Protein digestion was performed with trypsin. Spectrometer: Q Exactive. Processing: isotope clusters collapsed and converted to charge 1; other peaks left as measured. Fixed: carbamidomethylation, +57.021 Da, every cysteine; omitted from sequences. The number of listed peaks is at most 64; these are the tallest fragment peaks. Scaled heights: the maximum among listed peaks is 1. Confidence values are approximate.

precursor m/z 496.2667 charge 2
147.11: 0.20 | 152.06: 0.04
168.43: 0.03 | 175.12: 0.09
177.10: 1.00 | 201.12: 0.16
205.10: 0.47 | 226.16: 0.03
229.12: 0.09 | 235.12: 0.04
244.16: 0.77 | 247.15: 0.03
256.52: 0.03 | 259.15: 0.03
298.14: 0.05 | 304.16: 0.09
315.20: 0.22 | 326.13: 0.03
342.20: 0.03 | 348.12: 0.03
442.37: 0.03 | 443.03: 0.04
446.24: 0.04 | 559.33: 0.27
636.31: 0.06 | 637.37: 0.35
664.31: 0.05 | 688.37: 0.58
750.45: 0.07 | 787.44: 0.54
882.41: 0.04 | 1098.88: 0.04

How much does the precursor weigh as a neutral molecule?
990.519 Da; that is (m/z − 1.00728) times 2.

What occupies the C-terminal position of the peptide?
K, that is, lysine.

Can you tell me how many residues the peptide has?
Number of residues: 9.

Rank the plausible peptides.
GFVEIMAPK - 99%

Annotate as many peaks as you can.
147.11 y(1)
177.10 a(2)
201.12 internal VE-CO
205.10 b(2)
226.16 y(2)-H2O
229.12 internal VE
244.16 y(2)
247.15 internal FV
304.16 b(3)
315.20 y(3)
342.20 internal VEI
446.24 y(4)
559.33 y(5)
688.37 y(6)
787.44 y(7)

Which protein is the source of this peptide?
Aspartate--tRNA ligase, cytoplasmic (dars-1, Q03577), residues 244 to 252.

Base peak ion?
At m/z 177.10 the ion is a(2), which denotes the first 2 residues (GF), charge 1+, minus CO.

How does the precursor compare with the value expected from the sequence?
The expected m/z is 496.2677, making the error -2.0 ppm.

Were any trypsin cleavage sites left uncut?
None present.